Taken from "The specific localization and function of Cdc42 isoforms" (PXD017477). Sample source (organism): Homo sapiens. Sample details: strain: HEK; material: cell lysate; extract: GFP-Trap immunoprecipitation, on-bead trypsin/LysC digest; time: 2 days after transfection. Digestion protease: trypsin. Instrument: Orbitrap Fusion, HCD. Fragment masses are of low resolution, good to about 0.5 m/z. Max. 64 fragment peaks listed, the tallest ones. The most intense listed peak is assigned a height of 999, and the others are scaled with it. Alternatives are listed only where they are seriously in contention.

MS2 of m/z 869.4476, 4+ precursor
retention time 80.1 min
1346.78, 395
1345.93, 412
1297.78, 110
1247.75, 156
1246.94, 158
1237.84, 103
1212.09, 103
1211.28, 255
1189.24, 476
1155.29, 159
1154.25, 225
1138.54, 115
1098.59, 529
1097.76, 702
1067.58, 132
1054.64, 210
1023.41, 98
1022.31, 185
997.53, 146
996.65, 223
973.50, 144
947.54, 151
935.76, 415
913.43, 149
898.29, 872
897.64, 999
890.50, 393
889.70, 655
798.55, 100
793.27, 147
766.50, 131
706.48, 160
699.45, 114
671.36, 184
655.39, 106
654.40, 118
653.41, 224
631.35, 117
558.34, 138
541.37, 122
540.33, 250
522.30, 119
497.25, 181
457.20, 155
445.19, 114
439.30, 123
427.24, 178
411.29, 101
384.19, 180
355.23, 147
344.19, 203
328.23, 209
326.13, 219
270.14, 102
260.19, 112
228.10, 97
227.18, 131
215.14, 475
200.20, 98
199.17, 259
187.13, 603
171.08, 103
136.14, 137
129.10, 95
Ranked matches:
1. TLETLLLPTANISDVDPAHAQHYQDVLYHAK at M+1 (45%)
2. TLETLLLPTANISDVDPAHAQ[+0.9840]HYQDVLYHAK (30%)
Either deamidation, or the instrument picked a heavier isotope.
Interpreted peaks (first sequence): {"129.10": "y1-H2O", "136.14": "imm. Y", "187.13": "a2", "215.14": "b2", "326.13": "b3-H2O", "344.19": "b3", "355.23": "y3", "427.24": "b4-H2O", "445.19": "b4", "540.33": "b5-H2O", "558.34": "b5", "631.35": "y5", "653.41": "b6-H2O", "654.40": "b6-H2O M+1", "671.36": "b6", "766.50": "b7-H2O", "889.70": "y15++", "897.64": "b17++ or y24+++", "973.50": "y8", "996.65": "y17++", "1097.76": "y19++", "1154.25": "y20++", "1211.28": "y21++", "1246.94": "y22++", "1345.93": "y24++"}